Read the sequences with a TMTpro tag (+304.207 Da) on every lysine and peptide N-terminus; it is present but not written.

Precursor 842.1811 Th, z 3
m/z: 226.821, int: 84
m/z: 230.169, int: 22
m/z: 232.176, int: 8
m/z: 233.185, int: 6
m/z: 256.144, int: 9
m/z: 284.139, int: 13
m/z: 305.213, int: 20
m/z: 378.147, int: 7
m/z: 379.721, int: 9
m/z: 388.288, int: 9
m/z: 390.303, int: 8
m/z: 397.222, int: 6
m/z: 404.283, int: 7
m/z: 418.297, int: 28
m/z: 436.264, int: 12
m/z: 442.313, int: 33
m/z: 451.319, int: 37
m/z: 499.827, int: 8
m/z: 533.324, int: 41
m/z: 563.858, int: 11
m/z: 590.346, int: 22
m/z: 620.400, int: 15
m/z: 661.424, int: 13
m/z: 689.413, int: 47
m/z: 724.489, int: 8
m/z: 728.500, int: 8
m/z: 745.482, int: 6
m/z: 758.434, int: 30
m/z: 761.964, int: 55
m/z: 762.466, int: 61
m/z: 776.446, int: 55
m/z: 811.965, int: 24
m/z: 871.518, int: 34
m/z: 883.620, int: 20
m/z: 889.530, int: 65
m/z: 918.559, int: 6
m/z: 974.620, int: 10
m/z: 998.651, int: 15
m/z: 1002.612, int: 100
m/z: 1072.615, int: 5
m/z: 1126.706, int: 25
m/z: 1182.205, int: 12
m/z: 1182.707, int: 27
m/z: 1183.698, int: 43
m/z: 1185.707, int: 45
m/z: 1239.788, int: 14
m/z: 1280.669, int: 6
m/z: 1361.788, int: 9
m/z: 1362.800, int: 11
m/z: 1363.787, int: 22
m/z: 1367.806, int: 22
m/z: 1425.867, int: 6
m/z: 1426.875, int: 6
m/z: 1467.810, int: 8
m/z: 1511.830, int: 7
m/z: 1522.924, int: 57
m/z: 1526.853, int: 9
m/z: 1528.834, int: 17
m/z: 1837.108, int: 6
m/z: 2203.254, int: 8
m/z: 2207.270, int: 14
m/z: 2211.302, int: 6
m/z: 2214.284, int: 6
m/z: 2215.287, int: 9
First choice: LDGVSLLPWLQDKK (confident, 99%)
Chemical formula: C99[13C]21H197N21[15N]6O30; Error: -1.3 ppm; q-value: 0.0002; Neutral mass: 2523.521 Da; Order taken from the database: none
Explained peaks:
m/z: 226.821, int: 84, annotation: n/a
m/z: 230.169, int: 22, annotation: n/a
m/z: 232.176, int: 8, annotation: n/a
m/z: 233.185, int: 6, annotation: n/a
m/z: 256.144, int: 9, annotation: internal PW-CO
m/z: 284.139, int: 13, annotation: internal PW
m/z: 305.213, int: 20, annotation: whole tag
m/z: 378.147, int: 7, annotation: n/a
m/z: 379.721, int: 9, annotation: n/a
m/z: 388.288, int: 9, annotation: n/a
m/z: 390.303, int: 8, annotation: a1
m/z: 397.222, int: 6, annotation: internal LPW
m/z: 404.283, int: 7, annotation: n/a
m/z: 418.297, int: 28, annotation: b1
m/z: 436.264, int: 12, annotation: n/a
m/z: 442.313, int: 33, annotation: y2(2+)
m/z: 451.319, int: 37, annotation: y1
m/z: 499.827, int: 8, annotation: y3(2+)
m/z: 533.324, int: 41, annotation: b2
m/z: 563.858, int: 11, annotation: y4(2+)
m/z: 590.346, int: 22, annotation: b3
m/z: 620.400, int: 15, annotation: y5(2+)
m/z: 661.424, int: 13, annotation: n/a
m/z: 689.413, int: 47, annotation: b4
m/z: 724.489, int: 8, annotation: n/a
m/z: 728.500, int: 8, annotation: n/a
m/z: 745.482, int: 6, annotation: n/a
m/z: 758.434, int: 30, annotation: b5-H2O
m/z: 761.964, int: 55, annotation: y7(2+)
m/z: 762.466, int: 61, annotation: y7(2+) M+1
m/z: 776.446, int: 55, annotation: b5
m/z: 811.965, int: 24, annotation: n/a
m/z: 871.518, int: 34, annotation: b6-H2O
m/z: 883.620, int: 20, annotation: y2
m/z: 889.530, int: 65, annotation: b6
m/z: 918.559, int: 6, annotation: y10(2+)
m/z: 974.620, int: 10, annotation: a7
m/z: 998.651, int: 15, annotation: y3
m/z: 1002.612, int: 100, annotation: b7
m/z: 1072.615, int: 5, annotation: internal PWLQDK
m/z: 1126.706, int: 25, annotation: y4
m/z: 1182.205, int: 12, annotation: n/a
m/z: 1182.707, int: 27, annotation: n/a
m/z: 1183.698, int: 43, annotation: n/a
m/z: 1185.707, int: 45, annotation: n/a
m/z: 1239.788, int: 14, annotation: y5
m/z: 1280.669, int: 6, annotation: n/a
m/z: 1361.788, int: 9, annotation: n/a
m/z: 1362.800, int: 11, annotation: n/a
m/z: 1363.787, int: 22, annotation: n/a
m/z: 1367.806, int: 22, annotation: n/a
m/z: 1425.867, int: 6, annotation: y6
m/z: 1426.875, int: 6, annotation: y6 M+1
m/z: 1467.810, int: 8, annotation: n/a
m/z: 1511.830, int: 7, annotation: n/a
m/z: 1522.924, int: 57, annotation: y7
m/z: 1526.853, int: 9, annotation: n/a
m/z: 1528.834, int: 17, annotation: n/a
m/z: 1837.108, int: 6, annotation: n/a
m/z: 2203.254, int: 8, annotation: n/a
m/z: 2207.270, int: 14, annotation: n/a
m/z: 2211.302, int: 6, annotation: n/a
m/z: 2214.284, int: 6, annotation: n/a
m/z: 2215.287, int: 9, annotation: n/a

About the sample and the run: The peptides result from digestion with trypsin. The mass spectrometer was Orbitrap Fusion Lumos.